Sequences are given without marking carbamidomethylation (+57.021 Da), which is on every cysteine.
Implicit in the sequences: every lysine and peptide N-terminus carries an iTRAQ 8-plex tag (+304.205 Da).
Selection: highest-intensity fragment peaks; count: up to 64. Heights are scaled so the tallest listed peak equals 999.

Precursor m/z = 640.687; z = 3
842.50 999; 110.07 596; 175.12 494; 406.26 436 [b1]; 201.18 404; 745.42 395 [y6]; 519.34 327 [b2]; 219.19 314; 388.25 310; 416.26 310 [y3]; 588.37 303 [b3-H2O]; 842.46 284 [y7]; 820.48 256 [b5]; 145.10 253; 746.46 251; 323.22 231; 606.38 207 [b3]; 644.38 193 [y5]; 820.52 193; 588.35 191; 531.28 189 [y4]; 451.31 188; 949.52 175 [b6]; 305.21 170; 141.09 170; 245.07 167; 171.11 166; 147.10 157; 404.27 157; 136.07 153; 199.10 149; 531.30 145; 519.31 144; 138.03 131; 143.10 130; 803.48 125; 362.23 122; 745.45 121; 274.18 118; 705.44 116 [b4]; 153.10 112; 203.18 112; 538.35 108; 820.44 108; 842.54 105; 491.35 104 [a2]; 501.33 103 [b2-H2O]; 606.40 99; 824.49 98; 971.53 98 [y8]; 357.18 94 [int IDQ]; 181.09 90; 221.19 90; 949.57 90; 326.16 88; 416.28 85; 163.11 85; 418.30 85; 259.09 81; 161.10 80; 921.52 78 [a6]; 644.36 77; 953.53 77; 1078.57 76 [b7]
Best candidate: TISVDEEPTIDQLR [99%]
Cleavages seen: 11 of 13; Protein: leucine--tRNA ligase (Ahy_A01g000759, A0A445EL18); Location: 790-803; Protein's organism: Arachis hypogaea; Precursor neutral mass: 1919.039 Da; Residues the ladder does not order: Q12-R14

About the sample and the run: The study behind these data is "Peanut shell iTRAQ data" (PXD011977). Organism of origin: Arachis hypogaea. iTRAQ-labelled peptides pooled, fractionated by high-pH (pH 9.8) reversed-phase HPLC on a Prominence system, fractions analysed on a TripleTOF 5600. Recorded for this sample: run type: fraction series; material: shell; extract: high-pH reversed-phase peptide fraction; itraq channels: mixed treatment conditions. Digestion enzyme: trypsin. Source instrument: TripleTOF 5600.